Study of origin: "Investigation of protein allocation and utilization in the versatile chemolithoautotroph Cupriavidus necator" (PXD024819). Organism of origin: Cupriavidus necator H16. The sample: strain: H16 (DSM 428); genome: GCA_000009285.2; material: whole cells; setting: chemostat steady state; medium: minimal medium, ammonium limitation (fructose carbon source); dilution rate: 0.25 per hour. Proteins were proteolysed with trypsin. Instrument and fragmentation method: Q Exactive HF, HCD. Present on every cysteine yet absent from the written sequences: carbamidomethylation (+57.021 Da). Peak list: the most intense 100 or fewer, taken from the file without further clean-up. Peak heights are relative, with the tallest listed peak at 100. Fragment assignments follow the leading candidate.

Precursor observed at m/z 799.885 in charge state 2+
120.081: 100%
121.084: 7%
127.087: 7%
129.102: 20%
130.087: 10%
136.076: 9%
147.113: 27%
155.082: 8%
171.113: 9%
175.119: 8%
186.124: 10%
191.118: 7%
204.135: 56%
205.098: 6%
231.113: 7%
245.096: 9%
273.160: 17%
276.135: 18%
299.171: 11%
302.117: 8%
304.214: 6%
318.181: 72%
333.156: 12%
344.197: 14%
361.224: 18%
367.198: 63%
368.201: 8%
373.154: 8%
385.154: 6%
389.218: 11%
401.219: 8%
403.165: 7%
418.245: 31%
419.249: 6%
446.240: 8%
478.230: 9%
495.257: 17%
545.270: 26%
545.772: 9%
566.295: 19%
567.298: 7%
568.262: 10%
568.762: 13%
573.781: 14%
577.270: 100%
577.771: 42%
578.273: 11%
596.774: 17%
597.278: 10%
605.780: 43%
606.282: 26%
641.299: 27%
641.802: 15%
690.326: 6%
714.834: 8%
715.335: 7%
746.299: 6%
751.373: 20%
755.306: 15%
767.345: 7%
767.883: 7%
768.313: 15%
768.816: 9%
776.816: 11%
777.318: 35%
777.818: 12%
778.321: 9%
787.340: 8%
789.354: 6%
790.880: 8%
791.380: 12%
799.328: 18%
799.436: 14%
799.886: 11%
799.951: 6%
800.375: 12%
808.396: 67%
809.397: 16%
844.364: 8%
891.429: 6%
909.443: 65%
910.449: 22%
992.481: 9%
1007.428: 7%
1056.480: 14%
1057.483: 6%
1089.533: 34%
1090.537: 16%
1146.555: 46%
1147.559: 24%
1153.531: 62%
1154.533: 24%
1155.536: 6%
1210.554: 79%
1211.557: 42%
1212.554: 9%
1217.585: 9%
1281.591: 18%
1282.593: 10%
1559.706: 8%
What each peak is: 147.113: y1, 204.135: y2, 367.198: y3, 495.257: y4, 566.295: y5, 751.373: y7, 808.396: y8, 909.443: y9, 1056.480: y10, 1153.531: y11, 577.270: y11(2+), 1210.554: y12, 605.780: y12(2+), 1281.591: y13, 641.299: y13(2+), 714.834: y14(2+), 171.113: b2, 318.181: b3, 389.218: b4, 446.240: b5, 690.326: b7, 791.380: b8, 129.102: y1-H2O, 130.087: y1-NH3, 186.124: y2-H2O, 478.230: y4-NH3, 891.429: y9-H2O, 992.481: y10-CH4SO, 1089.533: y11-CH4SO, 545.270: y11-CH4SO(2+), 568.262: y11-H2O(2+), 568.762: y11-NH3(2+), 1146.555: y12-CH4SO, 573.781: y12-CH4SO(2+), 596.774: y12-H2O(2+), 1217.585: y13-CH4SO, 361.224: a4, 418.245: a5, 767.883: p-CH4SO(2+), 790.880: p-H2O(2+), 799.886: p(2+), 127.087: internal GP-CO, 155.082: internal GP, 205.098: internal GF, 245.096: internal PM[Oxidation], 276.135: internal GFA, 302.117: internal GPM[Oxidation], 333.156: internal GFAG, 373.154: internal AGPM[Oxidation], 403.165: internal GPM[Oxidation]T, 120.081: immonium F, 136.076: immonium Y, 121.084: immonium F isotope, 368.201: y3 isotope, 419.249: a5 isotope, 545.772: y11-CH4SO(2+) isotope, 567.298: y5 isotope, 577.771: y11(2+) isotope, 578.273: y11(2+) 2nd isotope, 597.278: y12-H2O(2+) isotope, 606.282: y12(2+) isotope, 641.802: y13(2+) isotope, 715.335: y14(2+) isotope, 809.397: y8 isotope, 910.449: y9 isotope, 1057.483: y10 isotope, 1090.537: y11-CH4SO isotope, 1147.559: y12-CH4SO isotope, 1154.533: y11 isotope, 1155.536: y11 2nd isotope, 1211.557: y12 isotope, 1212.554: y12 2nd isotope, 1282.593: y13 isotope
Top candidate: LGFAGPM[Oxidation]TGGQAQYGK
Reliability: 0.99
Next best: nothing close
PTMs: oxidation on M7 | Chemical formula: C70H107N19O22S | Calculated monoisotopic mass: 1597.7559 Da | Share of listed intensity explained: 85% | Taxon: Cupriavidus necator | Residues the ladder does not order: L1-G2, G10-Q11